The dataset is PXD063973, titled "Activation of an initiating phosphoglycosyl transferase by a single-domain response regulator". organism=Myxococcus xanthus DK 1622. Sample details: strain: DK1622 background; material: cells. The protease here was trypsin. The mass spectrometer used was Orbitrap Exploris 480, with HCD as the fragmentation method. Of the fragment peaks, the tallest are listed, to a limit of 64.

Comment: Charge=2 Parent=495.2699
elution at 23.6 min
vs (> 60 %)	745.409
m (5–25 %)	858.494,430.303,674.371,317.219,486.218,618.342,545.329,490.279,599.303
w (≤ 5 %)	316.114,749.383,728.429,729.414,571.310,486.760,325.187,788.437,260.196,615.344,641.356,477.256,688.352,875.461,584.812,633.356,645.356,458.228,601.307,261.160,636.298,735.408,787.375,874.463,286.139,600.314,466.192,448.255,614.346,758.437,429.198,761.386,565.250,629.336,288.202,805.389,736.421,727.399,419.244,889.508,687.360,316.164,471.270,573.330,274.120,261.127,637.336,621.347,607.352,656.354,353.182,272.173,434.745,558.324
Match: MIAEDLGIK (prob. 0.99)
Modifications: none | Formula: C43H76N10O14S | Mass error: -1.1 ppm | Share of listed intensity explained: 60% | Stretches of unproven order: I8-K9
Peak identities: 260.196 -> y2, 317.219 -> y3, 430.303 -> y4, 545.329 -> y5, 674.371 -> y6, 745.409 -> y7, 858.494 -> y8, 656.354 -> y6-H2O, 727.399 -> y7-H2O, 486.760 -> p-NH3^2, 286.139 -> internal-DLG, 316.114 -> internal-AED, 429.198 -> internal-IAED